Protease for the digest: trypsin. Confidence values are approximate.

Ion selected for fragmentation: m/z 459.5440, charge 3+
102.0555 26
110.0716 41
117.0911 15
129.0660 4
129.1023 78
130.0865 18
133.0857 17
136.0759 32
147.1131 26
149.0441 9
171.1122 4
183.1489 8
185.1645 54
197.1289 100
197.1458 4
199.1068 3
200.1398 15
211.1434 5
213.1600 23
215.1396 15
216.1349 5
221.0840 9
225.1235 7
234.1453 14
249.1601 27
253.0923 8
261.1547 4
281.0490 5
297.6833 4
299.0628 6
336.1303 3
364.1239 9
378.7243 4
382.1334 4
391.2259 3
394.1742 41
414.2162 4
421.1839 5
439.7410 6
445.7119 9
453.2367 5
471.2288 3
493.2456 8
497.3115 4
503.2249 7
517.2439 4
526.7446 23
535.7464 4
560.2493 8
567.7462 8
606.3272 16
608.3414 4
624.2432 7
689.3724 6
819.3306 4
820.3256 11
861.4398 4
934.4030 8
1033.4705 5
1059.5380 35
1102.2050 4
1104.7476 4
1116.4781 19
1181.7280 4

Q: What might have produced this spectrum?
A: ELEDHM[+15.9949]IVC[+57.0215]SK, 0.99

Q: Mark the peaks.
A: [(129.1023, "y1-H2O+"), (394.1742, "y3+"), (110.0716, "Imm-H"), (102.0555, "a1+"), (147.1131, "y1+"), (1116.4781, "y9-H2O+"), (130.0865, "y1-NH3+"), (606.3272, "y5+"), (215.1396, "a2+"), (234.1453, "y2+"), (364.1239, "int(EDH-H2O)"), (445.7119, "y7++"), (567.7462, "y9++"), (493.2456, "y4+"), (503.2249, "y8++"), (225.1235, "b2-H2O+"), (216.1349, "y2-H2O+"), (535.7464, "y9-CH4SO++"), (382.1334, "int(EDH)"), (471.2288, "y8-CH4SO++")]